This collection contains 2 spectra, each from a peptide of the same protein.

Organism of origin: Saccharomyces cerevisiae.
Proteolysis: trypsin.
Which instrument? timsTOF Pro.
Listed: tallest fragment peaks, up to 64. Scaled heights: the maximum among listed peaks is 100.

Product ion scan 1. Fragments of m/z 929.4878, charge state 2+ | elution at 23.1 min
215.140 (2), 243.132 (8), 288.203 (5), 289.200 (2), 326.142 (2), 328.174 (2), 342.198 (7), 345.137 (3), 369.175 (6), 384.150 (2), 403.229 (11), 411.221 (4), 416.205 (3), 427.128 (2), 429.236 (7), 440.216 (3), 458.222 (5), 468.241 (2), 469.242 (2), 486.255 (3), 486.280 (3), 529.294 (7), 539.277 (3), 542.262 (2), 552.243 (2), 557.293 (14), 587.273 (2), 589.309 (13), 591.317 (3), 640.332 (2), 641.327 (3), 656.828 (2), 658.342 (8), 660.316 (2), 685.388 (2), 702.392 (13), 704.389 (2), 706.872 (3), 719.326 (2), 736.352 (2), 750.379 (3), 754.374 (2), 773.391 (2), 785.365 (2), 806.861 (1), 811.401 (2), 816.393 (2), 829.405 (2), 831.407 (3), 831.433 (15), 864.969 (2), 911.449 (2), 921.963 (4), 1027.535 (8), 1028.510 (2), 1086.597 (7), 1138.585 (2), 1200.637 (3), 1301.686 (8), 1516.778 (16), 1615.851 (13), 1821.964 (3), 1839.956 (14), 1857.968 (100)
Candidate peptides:
1. ELVSGATNGVVELWDIR (confidence 99%)
Annotated peaks: 288.203 is y2 +IR | 403.229 is y3 +D | 589.309 is y4 +W | 702.392 is y5 +L | 831.433 is y6 +E | 1086.597 is y9 +GVV | 1200.637 is y10 +N | 1301.686 is y11 +T | 1516.778 is y14 +SGA | 1615.851 is y15 +V | 864.969 is y16^2+ +L | 243.132 is b2 +EL | 342.198 is b3 +V | 429.236 is b4 +S | 486.255 is b5 +G | 557.293 is b6 +A | 658.342 is b7 +T | 829.405 is b9 +NG | 1027.535 is b11 +VV | 750.379 is y14-17^2+ | 411.221 is b4-18 | 468.241 is b5-18 | 539.277 is b6-18 | 640.332 is b7-18 | 754.374 is b8-18 | 811.401 is b9-18 | 911.449 is b10-17 | 1138.585 is b12-18 | 215.140 is a2 | 529.294 is a6 | 1857.968 is p

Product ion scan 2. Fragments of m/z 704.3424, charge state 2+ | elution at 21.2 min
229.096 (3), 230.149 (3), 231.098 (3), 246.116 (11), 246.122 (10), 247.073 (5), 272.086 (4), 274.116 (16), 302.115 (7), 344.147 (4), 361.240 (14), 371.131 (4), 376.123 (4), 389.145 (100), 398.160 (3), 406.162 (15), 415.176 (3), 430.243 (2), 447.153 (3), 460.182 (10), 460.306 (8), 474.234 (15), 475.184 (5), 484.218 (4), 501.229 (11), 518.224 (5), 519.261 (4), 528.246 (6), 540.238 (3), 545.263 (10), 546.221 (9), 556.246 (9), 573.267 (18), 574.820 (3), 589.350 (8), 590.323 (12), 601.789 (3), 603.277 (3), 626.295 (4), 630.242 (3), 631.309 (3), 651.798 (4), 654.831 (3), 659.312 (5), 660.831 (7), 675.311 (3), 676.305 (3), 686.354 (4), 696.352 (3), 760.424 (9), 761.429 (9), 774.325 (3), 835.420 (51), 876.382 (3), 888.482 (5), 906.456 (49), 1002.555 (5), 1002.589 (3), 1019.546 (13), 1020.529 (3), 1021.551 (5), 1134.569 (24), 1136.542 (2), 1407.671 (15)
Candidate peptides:
1. SWDLAMDEVLTK (confidence 99%)
Annotated peaks: 361.240 is y3 +LTK | 460.306 is y4 +V | 589.350 is y5 +E | 835.420 is y7 +MD | 906.456 is y8 +A | 1019.546 is y9 +L | 1134.569 is y10 +D | 660.831 is y11^2+ +W | 274.116 is b2 +SW | 389.145 is b3 +D | 573.267 is b5 +LA | 230.149 is y2-18 | 371.131 is b3-18 | 484.218 is b4-18 | 246.122 is a2 | 1407.671 is p | 247.073 is internal-MD | 302.115 is internal-WD | 344.147 is internal-DEV | 447.153 is internal-AMDE | 475.184 is internal-MDEV
Probably co-isolated: EEFLQGLLQSSR, charge 2, m/z 703.87; its peaks: 406.162 is b3 | 590.323 is y5 | 760.424 is y7 | 888.482 is y8

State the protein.
Target of rapamycin complex 1 subunit KOG1 (KOG1, P38873).